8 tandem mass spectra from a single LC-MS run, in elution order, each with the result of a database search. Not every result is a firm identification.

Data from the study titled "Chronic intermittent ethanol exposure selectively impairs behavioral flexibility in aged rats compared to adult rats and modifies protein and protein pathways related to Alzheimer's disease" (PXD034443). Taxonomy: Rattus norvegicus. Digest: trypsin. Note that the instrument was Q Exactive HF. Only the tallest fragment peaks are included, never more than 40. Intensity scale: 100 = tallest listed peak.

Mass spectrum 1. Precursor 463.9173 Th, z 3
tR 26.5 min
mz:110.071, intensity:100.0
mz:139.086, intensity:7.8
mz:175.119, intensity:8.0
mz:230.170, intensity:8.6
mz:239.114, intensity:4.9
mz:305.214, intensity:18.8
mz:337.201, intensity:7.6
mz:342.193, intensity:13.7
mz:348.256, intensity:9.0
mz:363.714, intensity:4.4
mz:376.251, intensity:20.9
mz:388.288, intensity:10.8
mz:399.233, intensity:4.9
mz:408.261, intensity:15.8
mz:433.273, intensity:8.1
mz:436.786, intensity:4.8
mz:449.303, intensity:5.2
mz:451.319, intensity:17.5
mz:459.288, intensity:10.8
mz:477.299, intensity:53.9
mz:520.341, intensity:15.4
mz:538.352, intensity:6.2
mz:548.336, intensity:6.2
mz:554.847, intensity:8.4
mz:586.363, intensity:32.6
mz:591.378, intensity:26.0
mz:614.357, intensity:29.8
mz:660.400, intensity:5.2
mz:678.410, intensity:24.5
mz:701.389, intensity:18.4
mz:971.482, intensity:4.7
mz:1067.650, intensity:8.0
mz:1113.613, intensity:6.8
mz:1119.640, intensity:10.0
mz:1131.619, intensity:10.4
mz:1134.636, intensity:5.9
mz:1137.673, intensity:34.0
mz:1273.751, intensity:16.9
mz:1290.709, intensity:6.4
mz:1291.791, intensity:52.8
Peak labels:
110.07 → Imm-H
239.11 → internal-TH
305.21 → intact tag
342.19 → b4-H2O^2
348.26 → a1
376.25 → b1
449.30 → a2
451.32 → y1
459.29 → b2-H2O
477.30 → b2
520.34 → y2-H3PO4
586.36 → a3
591.38 → y3-H3PO4
614.36 → b3
678.41 → y4-H3PO4
701.39 → b4
Plausible peptides: {"(+304.21)-ATHSAS(+79.97)K(+304.21)": "85%", "(+304.21)-ATHS(+79.97)ASK(+304.21)": "15%"}
The peaks do not settle the modification site.
Modified residues: a TMTpro tag on the N-terminus, phosphorylation on S6 and a TMTpro tag on K7; Molecular formula: C44[13C]14H99N12[15N]4O20P; Calculated mass: 1388.7310 Da; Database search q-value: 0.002; Order taken from the database: A5-S6

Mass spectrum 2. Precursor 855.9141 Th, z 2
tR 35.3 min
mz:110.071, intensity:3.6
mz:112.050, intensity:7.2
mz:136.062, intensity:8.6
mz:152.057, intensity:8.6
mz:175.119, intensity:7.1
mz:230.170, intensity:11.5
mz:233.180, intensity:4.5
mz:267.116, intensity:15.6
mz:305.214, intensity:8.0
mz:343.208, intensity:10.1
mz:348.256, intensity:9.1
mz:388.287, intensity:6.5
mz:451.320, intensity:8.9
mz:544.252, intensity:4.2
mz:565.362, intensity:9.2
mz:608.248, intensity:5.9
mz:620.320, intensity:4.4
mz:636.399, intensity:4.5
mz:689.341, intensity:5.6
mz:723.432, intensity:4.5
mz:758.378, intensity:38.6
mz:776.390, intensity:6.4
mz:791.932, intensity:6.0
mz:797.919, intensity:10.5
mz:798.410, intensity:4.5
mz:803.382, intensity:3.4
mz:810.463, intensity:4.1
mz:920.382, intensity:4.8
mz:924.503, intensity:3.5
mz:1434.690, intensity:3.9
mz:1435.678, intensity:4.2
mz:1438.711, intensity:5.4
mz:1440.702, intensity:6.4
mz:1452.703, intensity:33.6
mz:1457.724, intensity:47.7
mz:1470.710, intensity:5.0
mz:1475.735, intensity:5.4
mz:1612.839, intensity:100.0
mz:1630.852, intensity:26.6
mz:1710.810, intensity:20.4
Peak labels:
305.21 → intact tag
451.32 → y1
565.36 → y2
620.32 → b3
636.40 → y3
689.34 → b4-H3PO4
723.43 → y4
803.38 → b5-H3PO4
810.46 → y5
924.50 → y6
1710.81 → precursor
Plausible peptides: {"(+304.21)-GEES(+79.97)NSSANK(+304.21)": "90%"}
Modified residues: a TMTpro tag on the N-terminus, phosphorylation on S4 and a TMTpro tag on K10; Molecular formula: C54[13C]14H114N15[15N]4O29P; Calculated mass: 1709.8119 Da; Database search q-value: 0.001; Order taken from the database: G1-E3

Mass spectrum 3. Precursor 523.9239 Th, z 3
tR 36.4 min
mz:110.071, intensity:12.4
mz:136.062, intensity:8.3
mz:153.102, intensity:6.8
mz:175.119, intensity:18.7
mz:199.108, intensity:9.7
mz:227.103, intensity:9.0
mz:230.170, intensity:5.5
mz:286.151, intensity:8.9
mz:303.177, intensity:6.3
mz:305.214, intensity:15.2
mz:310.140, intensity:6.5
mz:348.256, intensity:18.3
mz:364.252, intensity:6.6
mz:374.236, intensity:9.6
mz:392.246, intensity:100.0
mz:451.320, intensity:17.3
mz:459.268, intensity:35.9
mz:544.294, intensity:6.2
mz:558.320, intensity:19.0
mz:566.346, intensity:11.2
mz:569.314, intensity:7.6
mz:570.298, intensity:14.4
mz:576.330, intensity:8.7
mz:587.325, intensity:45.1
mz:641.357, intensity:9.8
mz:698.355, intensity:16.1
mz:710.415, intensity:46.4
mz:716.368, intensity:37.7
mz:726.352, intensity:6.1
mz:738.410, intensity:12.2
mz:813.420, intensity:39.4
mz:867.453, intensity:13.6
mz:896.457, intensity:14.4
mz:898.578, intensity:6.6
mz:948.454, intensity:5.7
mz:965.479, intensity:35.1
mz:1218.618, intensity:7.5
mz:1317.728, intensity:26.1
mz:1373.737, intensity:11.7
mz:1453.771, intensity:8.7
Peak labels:
175.12 → y1
199.11 → internal-PE-CO
227.10 → internal-PE
286.15 → y2-NH3
303.18 → y2
305.21 → intact tag
364.25 → a1
392.25 → b1
459.27 → y4
558.32 → b3-H2O
570.30 → y5-NH3
576.33 → b3
587.33 → y5
698.36 → y6-H2O
716.37 → y6
813.42 → y7
896.46 → y8-H3PO4
Plausible peptides: {"(+304.21)-SPST(+79.97)PEQGVQR": "98%"}
Modified residues: a TMTpro tag on the N-terminus and phosphorylation on T4; Molecular formula: C56[13C]7H106N17[15N]2O25P; Calculated mass: 1568.7520 Da; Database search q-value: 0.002; Order taken from the database: P2-S3, G8-V9

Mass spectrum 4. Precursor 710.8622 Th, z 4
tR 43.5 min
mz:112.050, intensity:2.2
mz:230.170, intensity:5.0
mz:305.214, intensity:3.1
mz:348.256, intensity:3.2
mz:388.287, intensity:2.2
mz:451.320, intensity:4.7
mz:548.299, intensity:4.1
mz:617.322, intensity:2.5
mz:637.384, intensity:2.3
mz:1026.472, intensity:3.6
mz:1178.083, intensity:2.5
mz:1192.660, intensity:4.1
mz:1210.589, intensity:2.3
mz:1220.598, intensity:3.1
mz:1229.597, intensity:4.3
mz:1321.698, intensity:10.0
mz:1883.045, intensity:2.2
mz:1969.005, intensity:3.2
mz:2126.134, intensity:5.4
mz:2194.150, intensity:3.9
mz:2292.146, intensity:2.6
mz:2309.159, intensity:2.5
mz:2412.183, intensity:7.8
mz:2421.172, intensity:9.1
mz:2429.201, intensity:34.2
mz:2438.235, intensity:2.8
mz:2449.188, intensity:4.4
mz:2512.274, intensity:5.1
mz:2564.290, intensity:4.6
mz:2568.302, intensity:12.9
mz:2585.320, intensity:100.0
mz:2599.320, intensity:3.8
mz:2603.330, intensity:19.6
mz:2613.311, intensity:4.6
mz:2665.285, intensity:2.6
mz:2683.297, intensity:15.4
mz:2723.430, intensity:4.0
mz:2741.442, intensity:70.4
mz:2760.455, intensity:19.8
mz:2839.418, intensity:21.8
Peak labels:
305.21 → intact tag
451.32 → y1
548.30 → b3
617.32 → b4-H3PO4
637.38 → y3
1192.66 → y8
1321.70 → y9
1883.05 → y11
2126.13 → y14
2292.15 → b17-H3PO4
Plausible peptides: {"(+304.21)-GADS(+79.97)GGEK(+304.21)EEGVNREGEK(+304.21)": "90%"}
Modified residues: a TMTpro tag on the N-terminus, phosphorylation on S4, a TMTpro tag on K8 and a TMTpro tag on K18; Molecular formula: C96[13C]21H194N27[15N]6O45P; Calculated mass: 2839.4171 Da; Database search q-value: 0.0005; Order taken from the database: G1-D3, G5-E7, K8-E9, G11-E15, G16-E17

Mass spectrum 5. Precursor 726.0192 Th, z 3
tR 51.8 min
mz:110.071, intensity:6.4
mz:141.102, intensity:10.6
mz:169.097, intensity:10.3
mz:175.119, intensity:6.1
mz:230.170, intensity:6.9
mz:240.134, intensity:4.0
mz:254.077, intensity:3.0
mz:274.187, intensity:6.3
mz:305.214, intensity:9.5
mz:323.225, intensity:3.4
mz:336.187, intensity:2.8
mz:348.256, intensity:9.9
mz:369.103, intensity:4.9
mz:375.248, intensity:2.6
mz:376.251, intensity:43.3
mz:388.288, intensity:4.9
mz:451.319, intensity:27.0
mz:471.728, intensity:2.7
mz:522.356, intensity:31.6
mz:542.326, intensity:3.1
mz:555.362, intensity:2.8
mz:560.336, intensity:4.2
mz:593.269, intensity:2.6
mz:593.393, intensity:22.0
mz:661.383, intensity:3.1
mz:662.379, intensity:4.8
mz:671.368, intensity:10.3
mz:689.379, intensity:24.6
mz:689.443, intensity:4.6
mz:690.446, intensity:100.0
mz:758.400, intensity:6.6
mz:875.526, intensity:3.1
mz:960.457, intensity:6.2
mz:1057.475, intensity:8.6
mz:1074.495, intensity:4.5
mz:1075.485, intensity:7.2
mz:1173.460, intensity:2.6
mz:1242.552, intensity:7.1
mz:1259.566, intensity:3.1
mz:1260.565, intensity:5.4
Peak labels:
141.10 → internal-PA-CO
169.10 → internal-PA
240.13 → internal-PAA
305.21 → intact tag
348.26 → a1
376.25 → b1
451.32 → y1
522.36 → y2
542.33 → b3-H2O
560.34 → b3
593.39 → y3
661.38 → a4
671.37 → b4-H2O
689.38 → b4
690.45 → y4
758.40 → b5-H3PO4
875.53 → y6
960.46 → b7-H3PO4
1075.49 → b8-H3PO4
1173.46 → b8
1260.57 → b10-H3PO4
Plausible peptides: {"(+304.21)-APSES(+79.97)SDDQGQPAAK(+304.21)": "65%", "(+304.21)-APSESS(+79.97)DDQGQPAAK(+304.21)": "30%"}
The peaks do not settle the modification site.

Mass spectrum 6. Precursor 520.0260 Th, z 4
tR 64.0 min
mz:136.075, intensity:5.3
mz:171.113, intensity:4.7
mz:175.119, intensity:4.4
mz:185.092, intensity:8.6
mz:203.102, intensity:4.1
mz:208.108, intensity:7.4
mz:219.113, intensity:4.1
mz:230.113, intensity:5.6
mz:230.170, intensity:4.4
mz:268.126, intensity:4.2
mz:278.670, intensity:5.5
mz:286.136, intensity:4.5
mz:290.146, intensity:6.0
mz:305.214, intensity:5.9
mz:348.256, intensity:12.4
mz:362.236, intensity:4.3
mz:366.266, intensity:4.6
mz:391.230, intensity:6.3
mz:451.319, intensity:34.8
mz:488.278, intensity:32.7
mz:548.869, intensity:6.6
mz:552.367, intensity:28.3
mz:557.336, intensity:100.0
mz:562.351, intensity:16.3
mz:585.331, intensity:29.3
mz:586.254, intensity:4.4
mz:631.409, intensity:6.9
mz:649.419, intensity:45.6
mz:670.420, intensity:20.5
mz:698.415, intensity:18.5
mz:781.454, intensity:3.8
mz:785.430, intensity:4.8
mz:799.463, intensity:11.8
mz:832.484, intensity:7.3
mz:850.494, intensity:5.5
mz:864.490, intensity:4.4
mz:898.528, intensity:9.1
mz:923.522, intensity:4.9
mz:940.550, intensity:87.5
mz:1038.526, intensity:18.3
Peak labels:
305.21 → intact tag
362.24 → b1
451.32 → y1
488.28 → b3-H3PO4
552.37 → y2
585.33 → b4-H3PO4
586.25 → b3
631.41 → y3-H2O
649.42 → y3
698.42 → b5-H3PO4
799.46 → b6-H3PO4
832.48 → y6-H2O
850.49 → y6
Plausible peptides: {"(+304.21)-GGS(+79.97)PLTTTQGGSPTK(+304.21)": "99%"}
Modified residues: a TMTpro tag on the N-terminus, phosphorylation on S3 and a TMTpro tag on K15; Molecular formula: C73[13C]14H148N19[15N]4O32P; Calculated mass: 2076.0749 Da; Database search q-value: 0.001; Order taken from the database: G2-S3, P4-Q9, G10-S12

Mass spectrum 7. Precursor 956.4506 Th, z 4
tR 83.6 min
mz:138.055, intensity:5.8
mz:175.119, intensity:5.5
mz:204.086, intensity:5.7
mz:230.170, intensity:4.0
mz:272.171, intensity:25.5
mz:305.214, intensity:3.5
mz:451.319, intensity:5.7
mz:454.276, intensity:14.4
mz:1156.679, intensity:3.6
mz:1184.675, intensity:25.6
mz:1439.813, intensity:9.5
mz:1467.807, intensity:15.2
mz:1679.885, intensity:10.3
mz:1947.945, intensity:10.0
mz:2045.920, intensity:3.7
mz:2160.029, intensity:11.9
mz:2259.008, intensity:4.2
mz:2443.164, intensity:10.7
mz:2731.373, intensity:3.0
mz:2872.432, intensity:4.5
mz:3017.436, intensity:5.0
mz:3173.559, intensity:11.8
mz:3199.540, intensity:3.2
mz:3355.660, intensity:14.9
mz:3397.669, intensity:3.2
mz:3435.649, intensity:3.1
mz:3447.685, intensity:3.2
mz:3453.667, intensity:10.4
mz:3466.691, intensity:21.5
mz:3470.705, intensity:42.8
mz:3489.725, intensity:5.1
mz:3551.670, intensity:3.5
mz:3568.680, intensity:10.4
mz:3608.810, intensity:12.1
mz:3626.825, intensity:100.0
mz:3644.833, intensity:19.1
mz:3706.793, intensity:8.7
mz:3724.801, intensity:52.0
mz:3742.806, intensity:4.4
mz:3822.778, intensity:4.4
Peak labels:
175.12 → y1
272.17 → y2
305.21 → intact tag
454.28 → y4-H3PO4
1156.68 → a6
1184.68 → b6
1439.81 → a8
1467.81 → b8
1679.89 → b10
2045.92 → y20-H3PO4
2872.43 → b23-H3PO4
3173.56 → b26-H3PO4
3453.67 → b28-H3PO4
3822.78 → precursor
Plausible peptides: {"(+304.21)-GSESSK(+304.21)PWPDATTYGTGSASRAS(+79.97)VSDLS(+79.97)PR": "15%", "(+304.21)-GSESSK(+304.21)PWPDATTYGTGSAS(+79.97)RASVSDLS(+79.97)PR": "10%", "(+304.21)-GSESSK(+304.21)PWPDATTYGTGS(+79.97)ASRASVSDLS(+79.97)PR": "10%", "(+304.21)-GSESSK(+304.21)PWPDATTYGTGSASRASVS(+79.97)DLS(+79.97)PR": "10%", "something unlisted": "55%"}
The peaks do not settle the modification site.

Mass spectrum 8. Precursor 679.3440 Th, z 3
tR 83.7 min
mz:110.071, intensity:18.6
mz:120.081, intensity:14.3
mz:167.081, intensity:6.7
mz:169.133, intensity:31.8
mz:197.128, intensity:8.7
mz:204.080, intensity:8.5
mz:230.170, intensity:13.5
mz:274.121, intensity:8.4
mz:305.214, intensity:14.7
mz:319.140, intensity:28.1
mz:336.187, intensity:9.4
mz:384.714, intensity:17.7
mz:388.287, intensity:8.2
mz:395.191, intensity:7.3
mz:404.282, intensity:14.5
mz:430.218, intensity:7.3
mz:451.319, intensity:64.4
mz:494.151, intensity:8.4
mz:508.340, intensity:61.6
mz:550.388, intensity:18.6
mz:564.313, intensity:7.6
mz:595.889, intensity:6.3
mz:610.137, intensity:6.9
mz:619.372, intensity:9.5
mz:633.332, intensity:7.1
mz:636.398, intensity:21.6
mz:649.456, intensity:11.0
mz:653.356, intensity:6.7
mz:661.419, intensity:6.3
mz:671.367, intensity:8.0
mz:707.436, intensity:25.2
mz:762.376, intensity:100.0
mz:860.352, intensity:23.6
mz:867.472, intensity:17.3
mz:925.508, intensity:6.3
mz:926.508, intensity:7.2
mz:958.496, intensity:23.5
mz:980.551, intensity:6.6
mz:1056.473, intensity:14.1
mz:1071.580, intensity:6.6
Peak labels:
169.13 → internal-PV-CO
197.13 → internal-PV
274.12 → internal-LC(+57.02)
305.21 → intact tag
404.28 → b1
451.32 → y1
508.34 → y2
564.31 → b2
619.37 → y3-NH3
633.33 → b3-H3PO4
636.40 → y3
653.36 → y9^2
707.44 → y4
762.38 → b4-H3PO4
860.35 → b4
867.47 → y5
958.50 → b6-H3PO4
980.55 → y6
1056.47 → b6
1071.58 → b7-H3PO4
Plausible peptides: {"(+304.21)-VC(+57.02)S(+79.97)EPVLC(+57.02)AQGK(+304.21)": "99%"}
Modified residues: a TMTpro tag on the N-terminus, carbamidomethylation on C2, phosphorylation on S3, carbamidomethylation on C8 and a TMTpro tag on K12; Molecular formula: C71[13C]14H145N18[15N]4O28PS2; Calculated mass: 2035.0129 Da; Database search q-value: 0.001; Order taken from the database: P5-V6